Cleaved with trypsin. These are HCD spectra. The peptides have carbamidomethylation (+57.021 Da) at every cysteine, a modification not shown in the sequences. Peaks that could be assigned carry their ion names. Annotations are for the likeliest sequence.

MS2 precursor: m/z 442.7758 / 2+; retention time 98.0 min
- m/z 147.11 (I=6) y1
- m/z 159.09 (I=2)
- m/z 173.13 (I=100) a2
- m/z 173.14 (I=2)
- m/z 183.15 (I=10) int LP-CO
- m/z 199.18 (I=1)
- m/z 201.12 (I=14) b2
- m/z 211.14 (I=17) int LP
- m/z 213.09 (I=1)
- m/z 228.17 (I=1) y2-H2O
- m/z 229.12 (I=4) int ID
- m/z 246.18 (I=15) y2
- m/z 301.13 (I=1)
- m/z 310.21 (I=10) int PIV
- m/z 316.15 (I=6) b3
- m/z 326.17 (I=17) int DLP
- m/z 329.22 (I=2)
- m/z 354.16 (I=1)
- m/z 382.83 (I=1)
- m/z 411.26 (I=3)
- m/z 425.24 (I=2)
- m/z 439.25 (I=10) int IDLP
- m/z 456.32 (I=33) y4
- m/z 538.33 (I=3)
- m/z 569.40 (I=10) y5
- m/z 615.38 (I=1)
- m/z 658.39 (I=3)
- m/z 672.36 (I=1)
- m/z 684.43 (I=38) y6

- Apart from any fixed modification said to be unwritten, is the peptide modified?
  No, none.

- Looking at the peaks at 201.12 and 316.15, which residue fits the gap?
  They sit 115.03 apart, and that matches aspartate (D) (residue mass 115.03).

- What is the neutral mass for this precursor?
  883.537 Da; that is (m/z − 1.00728) times 2.

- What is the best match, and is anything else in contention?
    SIDLPIVK | 99%

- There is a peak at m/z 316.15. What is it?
  The ion at m/z 316.15 is b3, corresponding to the first 3 residues (SID), charge 1+.